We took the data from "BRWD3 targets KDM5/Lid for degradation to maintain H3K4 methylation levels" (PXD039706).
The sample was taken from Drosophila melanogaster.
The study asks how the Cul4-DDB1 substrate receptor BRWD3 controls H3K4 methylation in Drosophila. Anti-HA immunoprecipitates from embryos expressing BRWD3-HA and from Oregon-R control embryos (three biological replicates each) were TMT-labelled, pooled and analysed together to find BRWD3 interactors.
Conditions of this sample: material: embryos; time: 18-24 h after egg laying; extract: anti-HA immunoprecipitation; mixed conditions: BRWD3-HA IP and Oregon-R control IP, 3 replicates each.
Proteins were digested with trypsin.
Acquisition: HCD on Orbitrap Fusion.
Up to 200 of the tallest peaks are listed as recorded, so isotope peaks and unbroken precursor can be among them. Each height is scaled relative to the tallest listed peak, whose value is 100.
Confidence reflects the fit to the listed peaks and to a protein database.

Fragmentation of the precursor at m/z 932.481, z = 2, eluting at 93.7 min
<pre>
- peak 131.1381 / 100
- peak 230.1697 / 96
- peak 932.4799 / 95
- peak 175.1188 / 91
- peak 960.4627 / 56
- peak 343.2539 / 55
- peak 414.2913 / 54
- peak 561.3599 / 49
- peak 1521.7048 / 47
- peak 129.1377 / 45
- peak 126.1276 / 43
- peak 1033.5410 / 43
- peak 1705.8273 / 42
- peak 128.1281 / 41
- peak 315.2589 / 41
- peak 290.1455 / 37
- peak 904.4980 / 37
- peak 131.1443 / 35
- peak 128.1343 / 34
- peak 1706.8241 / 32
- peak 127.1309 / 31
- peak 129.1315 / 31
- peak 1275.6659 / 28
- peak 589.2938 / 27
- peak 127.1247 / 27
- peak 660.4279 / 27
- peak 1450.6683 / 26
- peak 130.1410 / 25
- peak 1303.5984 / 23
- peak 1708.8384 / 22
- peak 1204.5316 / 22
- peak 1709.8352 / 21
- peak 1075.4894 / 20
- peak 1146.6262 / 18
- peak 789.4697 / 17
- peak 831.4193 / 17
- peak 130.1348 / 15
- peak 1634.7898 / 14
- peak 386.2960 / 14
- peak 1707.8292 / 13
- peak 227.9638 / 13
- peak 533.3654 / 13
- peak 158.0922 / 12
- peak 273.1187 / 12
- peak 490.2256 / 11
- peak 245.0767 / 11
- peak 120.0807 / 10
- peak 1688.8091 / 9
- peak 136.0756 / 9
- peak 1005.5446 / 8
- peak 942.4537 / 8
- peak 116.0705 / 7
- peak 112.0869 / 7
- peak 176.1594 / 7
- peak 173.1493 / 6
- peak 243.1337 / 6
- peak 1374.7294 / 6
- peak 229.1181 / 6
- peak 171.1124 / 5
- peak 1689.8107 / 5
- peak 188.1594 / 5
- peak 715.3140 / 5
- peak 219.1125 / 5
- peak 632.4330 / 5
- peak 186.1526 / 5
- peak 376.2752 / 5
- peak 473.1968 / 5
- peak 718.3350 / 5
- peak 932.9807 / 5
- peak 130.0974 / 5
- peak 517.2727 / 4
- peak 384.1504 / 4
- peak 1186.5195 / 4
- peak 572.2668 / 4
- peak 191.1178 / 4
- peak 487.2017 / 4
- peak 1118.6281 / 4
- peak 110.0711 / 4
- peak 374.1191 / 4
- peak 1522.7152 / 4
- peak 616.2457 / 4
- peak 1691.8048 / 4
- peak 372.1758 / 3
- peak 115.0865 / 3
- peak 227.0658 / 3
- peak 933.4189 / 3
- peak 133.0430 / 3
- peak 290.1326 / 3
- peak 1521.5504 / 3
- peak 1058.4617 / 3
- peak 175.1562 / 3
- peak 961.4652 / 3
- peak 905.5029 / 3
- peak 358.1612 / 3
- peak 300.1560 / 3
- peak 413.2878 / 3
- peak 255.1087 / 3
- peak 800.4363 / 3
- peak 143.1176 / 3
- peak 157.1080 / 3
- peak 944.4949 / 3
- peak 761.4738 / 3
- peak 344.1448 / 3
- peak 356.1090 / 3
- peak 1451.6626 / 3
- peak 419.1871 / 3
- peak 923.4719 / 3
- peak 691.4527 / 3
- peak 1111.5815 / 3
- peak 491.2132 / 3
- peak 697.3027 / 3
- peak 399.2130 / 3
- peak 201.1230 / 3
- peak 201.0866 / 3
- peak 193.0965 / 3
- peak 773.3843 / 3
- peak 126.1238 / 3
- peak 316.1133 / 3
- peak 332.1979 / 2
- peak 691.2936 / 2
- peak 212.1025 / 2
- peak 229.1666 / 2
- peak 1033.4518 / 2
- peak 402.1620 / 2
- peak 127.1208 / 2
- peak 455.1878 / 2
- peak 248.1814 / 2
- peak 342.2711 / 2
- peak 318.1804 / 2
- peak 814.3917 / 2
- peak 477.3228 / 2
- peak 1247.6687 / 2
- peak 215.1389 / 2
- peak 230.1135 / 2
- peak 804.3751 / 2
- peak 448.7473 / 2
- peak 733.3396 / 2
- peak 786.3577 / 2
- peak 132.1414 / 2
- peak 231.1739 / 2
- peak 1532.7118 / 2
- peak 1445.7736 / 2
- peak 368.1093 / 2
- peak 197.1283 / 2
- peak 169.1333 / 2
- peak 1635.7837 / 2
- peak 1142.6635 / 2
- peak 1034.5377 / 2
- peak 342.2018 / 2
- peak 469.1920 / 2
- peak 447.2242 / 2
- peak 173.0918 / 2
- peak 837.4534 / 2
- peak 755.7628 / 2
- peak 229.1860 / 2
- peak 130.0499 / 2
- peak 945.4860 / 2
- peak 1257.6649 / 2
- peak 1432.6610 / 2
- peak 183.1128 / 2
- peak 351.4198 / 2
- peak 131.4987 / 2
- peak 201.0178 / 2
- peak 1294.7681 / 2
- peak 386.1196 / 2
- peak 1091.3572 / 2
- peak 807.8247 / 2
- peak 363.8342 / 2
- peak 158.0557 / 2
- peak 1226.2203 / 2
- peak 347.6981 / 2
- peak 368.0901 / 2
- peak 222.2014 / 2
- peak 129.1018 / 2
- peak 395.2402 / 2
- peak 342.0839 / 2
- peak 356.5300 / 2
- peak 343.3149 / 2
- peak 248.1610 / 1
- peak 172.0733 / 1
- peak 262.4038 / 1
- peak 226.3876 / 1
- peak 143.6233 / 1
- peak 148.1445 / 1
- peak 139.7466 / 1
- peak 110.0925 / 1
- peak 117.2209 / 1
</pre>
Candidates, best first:
1) [+229.1629]-LAFVEDELEVAEDR - confident, 99%
Chemical formula: C79[13C]4H131N18[15N]O29
Monoisotopic mass: 1862.9465 Da
Intensity explained: 81%
Bonds covered: 13 of 13
Observed mass: 1862.947 Da
Order not fixed by the main ion series: none
Annotation: 131.1381 [reporter], 230.1697 [intact tag], 932.4799 [precursor++], 175.1188 [y1], 960.4627 [y8], 343.2539 [b1], 414.2913 [b2], 561.3599 [b3], 1521.7048 [y13], 129.1377 [reporter], 126.1276 [reporter], 1033.5410 [b7], 128.1281 [reporter], 315.2589 [a1], 290.1455 [y2], 904.4980 [b6], 131.1443 [reporter], 128.1343 [reporter], 127.1309 [reporter], 129.1315 [reporter], 1275.6659 [b9], 589.2938 [y5], 127.1247 [reporter], 660.4279 [b4], 1450.6683 [y12], 130.1410 [reporter], 1303.5984 [y11], 1204.5316 [y10], 1075.4894 [y9], 1146.6262 [b8], 789.4697 [b5], 831.4193 [y7], 130.1348 [reporter], 386.2960 [a2], 533.3654 [a3], 158.0922 [y1-NH3], 273.1187 [y2-NH3], 490.2256 [y4], 245.0767 [int. ED], 120.0807 [imm F], 1005.5446 [a7], 942.4537 [y8-H2O], 112.0869 [imm R-NH3], 243.1337 [int. EL], 1374.7294 [b10], 229.1181 [int. VE], 171.1124 [int. VA], 219.1125 [int. AF], 632.4330 [a4], 473.1968 [y4-NH3], 718.3350 [y6], 932.9807 [precursor++ iso1], 1186.5195 [y10-H2O], 572.2668 [y5-NH3], 191.1178 [int. AF-CO], 487.2017 [int. EDEL], 1118.6281 [a8], 374.1191 [int. EDE], 1522.7152 [y13 iso1], 372.1758 [int. ELE], 227.0658 [int. ED-H2O], 1058.4617 [y9-NH3], 961.4652 [y8 iso1], 905.5029 [b6 iso1], 358.1612 [int. DEL], 300.1560 [int. EVA], 143.1176 [int. VA-CO], 157.1080 [y1-H2O], 761.4738 [a5], 344.1448 [int. VED], 356.1090 [int. EDE-H2O], 1451.6626 [y12 iso1], 419.1871 [y3], 923.4719 [precursor-H2O++], 491.2132 [int. FVED], 201.1230 [int. VE-CO], 201.0866 [int. AE], 126.1238 [reporter], 316.1133 [int. AED], 402.1620 [y3-NH3], 127.1208 [reporter], 318.1804 [int. AFV], 814.3917 [y7-NH3], 1247.6687 [a9], 215.1389 [int. EL-CO], 132.1414 [reporter iso1], 231.1739 [intact tag iso1], 1445.7736 [b11], 1034.5377 [b7 iso1], 342.2018 [int. LEV], 447.2242 [int. AFVE], 173.0918 [int. AE-CO], 1257.6649 [b9-H2O], 1432.6610 [y12-H2O]